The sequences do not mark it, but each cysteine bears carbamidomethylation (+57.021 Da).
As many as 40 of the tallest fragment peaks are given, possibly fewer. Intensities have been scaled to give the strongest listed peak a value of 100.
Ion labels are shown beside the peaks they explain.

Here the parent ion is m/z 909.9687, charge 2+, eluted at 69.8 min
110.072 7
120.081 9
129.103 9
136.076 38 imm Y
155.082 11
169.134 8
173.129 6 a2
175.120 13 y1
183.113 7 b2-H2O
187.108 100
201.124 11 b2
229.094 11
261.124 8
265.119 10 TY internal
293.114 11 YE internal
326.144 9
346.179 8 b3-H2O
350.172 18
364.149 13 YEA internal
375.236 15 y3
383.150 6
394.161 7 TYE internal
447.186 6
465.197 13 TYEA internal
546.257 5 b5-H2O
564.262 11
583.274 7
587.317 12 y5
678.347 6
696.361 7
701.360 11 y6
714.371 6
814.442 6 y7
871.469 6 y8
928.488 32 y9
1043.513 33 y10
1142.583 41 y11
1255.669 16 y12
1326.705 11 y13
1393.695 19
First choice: VTYEAIVDGGINPDSLR (99%)
Mods: none; Elemental formula: C79H127N21O28; Theoretical neutral mass: 1817.9159 Da; Mass error: +3.8 ppm; Backbone bonds with an ion: 12 of 16; Precursor neutral mass: 1817.923 Da; Order not fixed by the main ion series: V1-T2, Y3-E4, P13-D14, S15-L16

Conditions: organism=Homo sapiens. Sample conditions: material: liver tissue; method: LC-MS/MS, Q Exactive HF. MS2 fragmentation method: HCD.